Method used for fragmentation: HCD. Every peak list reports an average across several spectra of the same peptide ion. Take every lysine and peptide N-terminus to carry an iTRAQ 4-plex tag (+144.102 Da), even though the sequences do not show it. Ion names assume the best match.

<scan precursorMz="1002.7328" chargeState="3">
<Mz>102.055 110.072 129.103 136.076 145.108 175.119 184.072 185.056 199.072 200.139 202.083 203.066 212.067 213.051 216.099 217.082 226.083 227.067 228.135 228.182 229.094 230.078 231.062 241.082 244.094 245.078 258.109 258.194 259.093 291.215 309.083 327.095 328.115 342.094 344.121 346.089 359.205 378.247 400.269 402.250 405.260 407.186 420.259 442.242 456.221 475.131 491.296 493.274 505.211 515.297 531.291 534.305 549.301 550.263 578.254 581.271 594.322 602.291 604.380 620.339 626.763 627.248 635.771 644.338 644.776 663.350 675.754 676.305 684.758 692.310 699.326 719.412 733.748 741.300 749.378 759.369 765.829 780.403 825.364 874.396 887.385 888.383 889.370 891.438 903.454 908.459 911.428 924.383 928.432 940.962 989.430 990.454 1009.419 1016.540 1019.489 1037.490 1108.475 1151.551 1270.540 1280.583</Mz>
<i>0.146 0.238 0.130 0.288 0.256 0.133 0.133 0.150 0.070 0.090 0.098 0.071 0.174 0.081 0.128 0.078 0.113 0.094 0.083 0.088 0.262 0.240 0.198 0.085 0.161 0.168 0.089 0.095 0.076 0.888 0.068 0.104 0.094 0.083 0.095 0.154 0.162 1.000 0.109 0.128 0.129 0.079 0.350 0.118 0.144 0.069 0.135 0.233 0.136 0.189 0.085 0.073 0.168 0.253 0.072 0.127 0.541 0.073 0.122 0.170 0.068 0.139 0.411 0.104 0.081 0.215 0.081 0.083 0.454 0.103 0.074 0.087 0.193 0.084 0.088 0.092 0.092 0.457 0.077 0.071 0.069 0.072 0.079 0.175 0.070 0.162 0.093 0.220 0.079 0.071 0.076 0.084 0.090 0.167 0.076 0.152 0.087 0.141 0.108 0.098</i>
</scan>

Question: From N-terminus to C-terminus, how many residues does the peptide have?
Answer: Its length is 21 residues.

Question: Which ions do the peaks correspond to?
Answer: 291.22 [y1+ +K], 378.25 [y2+ +S], 493.27 [y3+ +D], 594.32 [y4+ +T], 780.40 [y5+ +W], 908.46 [y6+ +Q], 1151.55 [y8+ +NE], 1280.58 [y9+ +E], 359.21 [b2+ +VD], 825.36 [b5+ +T[Phospho]RE], 733.75 [b10++], 891.44 [y6-NH3+], 1019.49 [y7-H2O+], 442.24 [b3-H3PO4+], 1009.42 [b7-H3PO4+], 505.21 [b7-H3PO4++], 627.25 [b9-H3PO4++], 684.76 [b10-H3PO4++], 741.30 [b11-H3PO4++], 475.13 [internal-DEDD], 102.06 [imm. E], 145.11 [cleaved tag]

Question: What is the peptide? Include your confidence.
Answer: VDT[Phospho]RES[Phospho]DEDDLM[Oxidation]ENEQWTDSK (confidence 0.99)